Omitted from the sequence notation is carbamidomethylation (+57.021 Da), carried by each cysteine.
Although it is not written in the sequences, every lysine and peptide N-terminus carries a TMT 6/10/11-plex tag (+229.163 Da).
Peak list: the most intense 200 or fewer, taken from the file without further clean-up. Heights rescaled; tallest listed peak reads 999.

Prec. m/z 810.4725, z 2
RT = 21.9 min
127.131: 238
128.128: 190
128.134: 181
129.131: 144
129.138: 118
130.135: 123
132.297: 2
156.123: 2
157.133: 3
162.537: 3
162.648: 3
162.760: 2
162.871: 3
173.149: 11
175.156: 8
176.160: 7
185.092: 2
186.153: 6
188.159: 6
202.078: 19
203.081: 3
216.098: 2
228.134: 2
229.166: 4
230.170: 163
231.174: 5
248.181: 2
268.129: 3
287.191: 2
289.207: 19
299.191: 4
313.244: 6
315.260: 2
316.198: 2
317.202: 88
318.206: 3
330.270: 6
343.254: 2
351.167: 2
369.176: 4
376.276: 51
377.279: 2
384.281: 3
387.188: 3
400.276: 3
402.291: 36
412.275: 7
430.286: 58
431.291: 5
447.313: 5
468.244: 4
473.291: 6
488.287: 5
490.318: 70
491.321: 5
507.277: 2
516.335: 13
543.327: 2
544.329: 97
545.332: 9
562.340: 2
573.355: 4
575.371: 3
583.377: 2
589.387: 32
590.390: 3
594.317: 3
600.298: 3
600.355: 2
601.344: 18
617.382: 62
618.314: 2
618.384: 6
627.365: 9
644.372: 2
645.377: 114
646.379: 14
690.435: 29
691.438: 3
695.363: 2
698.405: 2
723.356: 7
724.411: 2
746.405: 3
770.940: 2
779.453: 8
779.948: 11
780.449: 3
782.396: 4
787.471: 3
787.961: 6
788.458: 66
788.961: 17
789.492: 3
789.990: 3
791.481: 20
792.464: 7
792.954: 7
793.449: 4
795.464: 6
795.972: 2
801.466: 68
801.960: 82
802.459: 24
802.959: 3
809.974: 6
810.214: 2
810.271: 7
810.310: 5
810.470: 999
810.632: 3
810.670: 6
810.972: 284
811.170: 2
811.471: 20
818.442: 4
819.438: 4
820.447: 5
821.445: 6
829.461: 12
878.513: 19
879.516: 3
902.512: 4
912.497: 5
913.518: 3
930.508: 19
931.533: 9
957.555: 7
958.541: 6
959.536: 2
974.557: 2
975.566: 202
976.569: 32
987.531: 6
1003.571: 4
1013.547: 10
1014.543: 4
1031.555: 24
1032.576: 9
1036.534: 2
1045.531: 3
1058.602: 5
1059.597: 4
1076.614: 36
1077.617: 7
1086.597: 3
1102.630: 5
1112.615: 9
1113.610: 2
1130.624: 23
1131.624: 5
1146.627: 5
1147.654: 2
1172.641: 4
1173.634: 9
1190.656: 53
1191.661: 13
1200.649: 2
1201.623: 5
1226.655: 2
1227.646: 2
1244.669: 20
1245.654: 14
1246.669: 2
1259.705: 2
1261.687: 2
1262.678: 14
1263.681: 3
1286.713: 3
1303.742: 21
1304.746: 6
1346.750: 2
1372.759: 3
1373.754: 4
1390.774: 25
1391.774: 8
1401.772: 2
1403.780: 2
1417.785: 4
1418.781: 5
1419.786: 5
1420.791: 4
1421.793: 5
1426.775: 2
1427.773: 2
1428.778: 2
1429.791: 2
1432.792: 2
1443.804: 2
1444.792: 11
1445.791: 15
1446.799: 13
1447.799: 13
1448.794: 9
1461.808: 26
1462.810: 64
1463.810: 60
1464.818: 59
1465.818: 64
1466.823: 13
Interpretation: SINTPSTTVNK (very strong)
Calculated monoisotopic mass: 1618.9296 Da
Observed mass: 1618.930 Da
Interpreted peaks: 127.131 [reporter ion], 128.128 [reporter ion], 128.134 [reporter ion], 129.131 [reporter ion], 129.138 [reporter ion], 130.135 [reporter ion], 185.092 [int(PS)], 216.098 [int(NT)], 228.134 [int(IN)], 230.170 [intact tag], 231.174 [intact tag isotope], 289.207 [a1], 317.202 [b1], 318.206 [b1 isotope], 376.276 [y1], 377.279 [y1 isotope], 387.188 [int(TPST)], 402.291 [a2], 412.275 [b2-H2O], 430.286 [b2], 431.291 [b2 isotope], 473.291 [y2-NH3], 488.287 [y7++], 490.318 [y2], 491.321 [y2 isotope], 516.335 [a3], 544.329 [b3], 545.332 [b3 isotope], 589.387 [y3], 590.390 [y3 isotope], 600.298 [int(PSTTVN)], 617.382 [a4], 618.384 [a4 isotope], 627.365 [b4-H2O], 645.377 [b4], 646.379 [b4 isotope], 690.435 [y4], 691.438 [y4 isotope], 791.481 [y5], 801.466 [prec-H2O++], 801.960 [prec-NH3++], 802.459 [prec-NH3++ isotope], 802.959 [prec-NH3++ 2nd isotope], 810.470 [prec++], 810.972 [prec++ isotope], 811.471 [prec++ 2nd isotope], 829.461 [b6], 878.513 [y6], 879.516 [y6 isotope], 902.512 [a7], 912.497 [b7-H2O], 930.508 [b7], 957.555 [y7-H2O], 958.541 [y7-NH3], 959.536 [y7-NH3 isotope], 975.566 [y7], 976.569 [y7 isotope], 1013.547 [b8-H2O], 1014.543 [b8-H2O isotope], 1031.555 [b8], 1058.602 [y8-H2O], 1059.597 [y8-H2O isotope], 1076.614 [y8], 1077.617 [y8 isotope], 1102.630 [a9], 1112.615 [b9-H2O], 1113.610 [b9-H2O isotope], 1130.624 [b9], 1131.624 [b9 isotope], 1172.641 [y9-H2O], 1173.634 [y9-NH3], 1190.656 [y9], 1191.661 [y9 isotope], 1226.655 [b10-H2O], 1227.646 [b10-NH3], 1244.669 [b10], 1286.713 [y10-NH3], 1303.742 [y10], 1304.746 [y10 isotope]

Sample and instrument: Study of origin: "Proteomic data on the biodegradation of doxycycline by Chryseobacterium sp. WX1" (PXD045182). Taxon: Chryseobacterium sp. P567. Sample conditions: strain: WX1; material: cells; time: 24 h; medium: doxycycline degradation medium. The protease here was trypsin. Acquired on Orbitrap Exploris 480 with HCD.